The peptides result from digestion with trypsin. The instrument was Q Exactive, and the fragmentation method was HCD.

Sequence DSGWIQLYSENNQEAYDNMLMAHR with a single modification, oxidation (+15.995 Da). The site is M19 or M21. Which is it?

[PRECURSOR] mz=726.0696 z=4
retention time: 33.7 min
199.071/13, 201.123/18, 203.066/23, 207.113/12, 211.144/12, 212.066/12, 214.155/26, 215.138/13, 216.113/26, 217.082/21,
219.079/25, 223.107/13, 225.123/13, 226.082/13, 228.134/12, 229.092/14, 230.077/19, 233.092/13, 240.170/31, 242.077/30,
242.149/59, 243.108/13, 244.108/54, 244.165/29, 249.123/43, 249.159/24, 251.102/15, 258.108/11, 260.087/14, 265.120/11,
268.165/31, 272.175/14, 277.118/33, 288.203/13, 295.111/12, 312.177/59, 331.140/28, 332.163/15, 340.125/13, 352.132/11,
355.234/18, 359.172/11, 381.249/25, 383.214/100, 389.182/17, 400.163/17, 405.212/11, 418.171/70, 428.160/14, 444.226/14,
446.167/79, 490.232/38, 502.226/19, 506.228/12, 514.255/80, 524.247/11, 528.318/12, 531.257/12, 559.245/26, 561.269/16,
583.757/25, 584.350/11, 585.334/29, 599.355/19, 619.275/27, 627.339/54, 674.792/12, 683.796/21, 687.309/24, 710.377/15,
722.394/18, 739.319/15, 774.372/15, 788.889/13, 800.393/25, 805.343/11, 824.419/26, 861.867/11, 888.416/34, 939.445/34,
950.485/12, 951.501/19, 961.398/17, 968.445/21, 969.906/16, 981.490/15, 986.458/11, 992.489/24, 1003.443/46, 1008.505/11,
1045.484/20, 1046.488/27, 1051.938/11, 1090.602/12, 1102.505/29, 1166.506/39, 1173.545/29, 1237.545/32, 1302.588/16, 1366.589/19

The modified residue is M19: DSGWIQLYSENNQEAYDNM(ox)LMAHR. On the basis of y4+ at 514.255 and y5+ at 627.339, the site that fits is M19, not M21.

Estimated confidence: 99%
Labelled peaks: [(203.066, "b2+"), (242.077, "b3-H2O+"), (260.087, "b3+"), (312.177, "y2+"), (331.140, "internal SGW"), (355.234, "internal IQL"), (383.214, "y3+"), (405.212, "internal QLY"), (418.171, "a4+"), (428.160, "b4-H2O+"), (444.226, "internal SGWI"), (446.167, "b4+"), (502.226, "y8++"), (514.255, "y4+"), (531.257, "a5+"), (559.245, "b5+"), (583.757, "y9++"), (619.275, "y10++"), (627.339, "y5+"), (674.792, "y11-H2O++"), (683.796, "y11++"), (687.309, "b6+"), (710.377, "y6-CH4SO+"), (739.319, "y12-NH3++"), (774.372, "y6+"), (800.393, "b7+"), (824.419, "y7-CH4SO+"), (861.867, "y14++"), (888.416, "y7+"), (939.445, "y8-CH4SO+"), (961.398, "y16-NH3++"), (969.906, "y16++"), (1003.443, "y8+"), (1102.505, "y9-CH4SO+"), (1166.506, "y9+"), (1173.545, "y10-CH4SO+"), (1237.545, "y10+"), (1302.588, "y11-CH4SO+"), (1366.589, "y11+")]